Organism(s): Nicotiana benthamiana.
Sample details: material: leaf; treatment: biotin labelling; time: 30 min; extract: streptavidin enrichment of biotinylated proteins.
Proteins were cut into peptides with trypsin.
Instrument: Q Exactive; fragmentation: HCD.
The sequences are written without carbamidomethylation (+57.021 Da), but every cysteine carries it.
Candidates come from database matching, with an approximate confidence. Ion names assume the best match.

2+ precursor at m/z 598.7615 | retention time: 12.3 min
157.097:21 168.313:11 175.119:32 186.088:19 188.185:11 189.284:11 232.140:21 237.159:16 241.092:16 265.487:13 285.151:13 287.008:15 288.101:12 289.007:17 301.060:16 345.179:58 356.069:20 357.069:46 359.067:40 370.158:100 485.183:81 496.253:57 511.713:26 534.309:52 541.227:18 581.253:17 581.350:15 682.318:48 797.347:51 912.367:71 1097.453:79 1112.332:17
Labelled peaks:
| m/z | ion |
|---|---|
| 175.119 | y1 +R |
| 232.140 | y2 +G |
| 496.253 | y4 +TY |
| 682.318 | y6 +GE |
| 797.347 | y7 +D |
| 912.367 | y8 +D |
| 1097.453 | y10 +GQ |
| 157.097 | b2 +VG |
| 285.151 | b3 +Q |
| 511.713 | y9-H2O++ |
| 186.088 | int(GQ) |
Best candidate: VGQDDGETYGR (confident, 99%)
Molecular formula: C48H73N15O21; Precursor error: -1.8 ppm; Bond coverage: 8 of 10; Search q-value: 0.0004; Neutral mass: 1195.508 Da; Order not shown by the fragments: G6-E7, T8-Y9